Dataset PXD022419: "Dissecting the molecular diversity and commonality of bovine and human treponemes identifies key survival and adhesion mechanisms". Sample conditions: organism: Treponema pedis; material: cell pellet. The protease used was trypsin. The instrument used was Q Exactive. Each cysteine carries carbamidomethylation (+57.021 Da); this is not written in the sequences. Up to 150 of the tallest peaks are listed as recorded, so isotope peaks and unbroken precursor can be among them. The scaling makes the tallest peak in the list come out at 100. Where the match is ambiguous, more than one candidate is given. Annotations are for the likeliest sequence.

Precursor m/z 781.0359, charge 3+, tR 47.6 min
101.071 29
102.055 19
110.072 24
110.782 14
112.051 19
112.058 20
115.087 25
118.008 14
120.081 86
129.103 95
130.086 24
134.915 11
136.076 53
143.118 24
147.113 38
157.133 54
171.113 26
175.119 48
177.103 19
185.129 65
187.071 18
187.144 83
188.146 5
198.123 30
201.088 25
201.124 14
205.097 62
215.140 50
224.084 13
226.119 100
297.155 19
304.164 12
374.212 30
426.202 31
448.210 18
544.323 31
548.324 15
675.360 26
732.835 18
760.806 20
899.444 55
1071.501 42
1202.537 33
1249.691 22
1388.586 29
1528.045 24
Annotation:
* 175.119 = y1 +R
* 374.212 = y3 +QA
* 544.323 = y5 +GL
* 675.360 = y6 +M
* 899.444 = y8 +SH
* 1071.501 = y10 +GD
* 1202.537 = y11 +M
* 1388.586 = y13 +GE
* 185.129 = b2 +AL
* 157.133 = a2
* 297.155 = int PQA
* 101.071 = immonium Q
* 102.055 = immonium E
* 110.072 = immonium H
Proposed peptide: ALTPQAEIEGEMGDSHMGLQAR
ID confidence: 90%
Could also be: n/a
Mods: none
Chemical formula: C96H157N29O35S2
Error: +0.9 ppm
Explained intensity: 33%
Cleavages seen: 9 of 21
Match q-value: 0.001
Neutral mass: 2340.086 Da
Specificity: one end was not made by the enzyme